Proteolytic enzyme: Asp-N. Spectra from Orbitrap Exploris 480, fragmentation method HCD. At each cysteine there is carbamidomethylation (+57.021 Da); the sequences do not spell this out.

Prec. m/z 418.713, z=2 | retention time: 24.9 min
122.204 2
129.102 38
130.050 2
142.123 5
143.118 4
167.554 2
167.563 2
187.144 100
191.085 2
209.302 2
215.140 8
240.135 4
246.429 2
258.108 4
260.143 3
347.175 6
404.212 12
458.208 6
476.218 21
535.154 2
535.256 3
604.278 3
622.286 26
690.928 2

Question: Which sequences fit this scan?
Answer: TISMKEQ (0.98)

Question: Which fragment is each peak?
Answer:
404.212 → y3
535.256 → y4
622.286 → y5
215.140 → b2
130.050 → y1-NH3
258.108 → y2-H2O
604.278 → y5-H2O
187.144 → a2
260.143 → internal MK
347.175 → internal SMK
476.218 → internal SMKE

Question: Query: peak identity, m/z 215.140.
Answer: Peak at m/z 215.140, assigned b2: the first 2 residues (TI), charge 1+.

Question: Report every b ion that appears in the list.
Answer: b2.